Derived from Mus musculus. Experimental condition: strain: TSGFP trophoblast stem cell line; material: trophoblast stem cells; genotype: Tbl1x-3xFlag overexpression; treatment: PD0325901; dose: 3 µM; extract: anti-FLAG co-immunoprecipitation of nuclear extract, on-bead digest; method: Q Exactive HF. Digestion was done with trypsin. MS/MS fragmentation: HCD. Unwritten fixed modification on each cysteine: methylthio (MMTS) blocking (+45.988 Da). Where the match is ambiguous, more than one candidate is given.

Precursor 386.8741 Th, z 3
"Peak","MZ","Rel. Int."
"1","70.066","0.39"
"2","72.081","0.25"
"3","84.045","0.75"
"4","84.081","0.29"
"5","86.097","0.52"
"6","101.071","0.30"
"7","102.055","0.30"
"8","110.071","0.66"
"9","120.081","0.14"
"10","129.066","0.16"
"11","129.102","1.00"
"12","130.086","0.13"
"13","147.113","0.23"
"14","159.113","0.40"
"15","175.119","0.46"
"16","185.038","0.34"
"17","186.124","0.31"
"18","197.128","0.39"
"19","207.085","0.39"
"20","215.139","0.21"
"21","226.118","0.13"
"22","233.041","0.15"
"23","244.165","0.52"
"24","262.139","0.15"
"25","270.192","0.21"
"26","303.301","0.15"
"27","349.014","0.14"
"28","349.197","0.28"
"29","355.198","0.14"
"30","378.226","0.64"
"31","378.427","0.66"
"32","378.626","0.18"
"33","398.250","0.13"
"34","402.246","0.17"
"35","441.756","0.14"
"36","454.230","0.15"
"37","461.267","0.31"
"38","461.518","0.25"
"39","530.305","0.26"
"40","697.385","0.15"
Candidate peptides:
* RLQQELEDK, probability 0.90
Formula: C48H83N15O18; Bonds covered: 4 of 8; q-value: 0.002; Protein's organism: Mus musculus
Peak identities: 84.045 imm. E-H2O, 84.081 imm. K-NH3, 86.097 imm. L/I, 101.071 imm. Q, 102.055 imm. E, 129.102 y1-H2O, 130.086 y1-NH3, 147.113 y1, 262.139 y2, 270.192 b2, 398.250 b3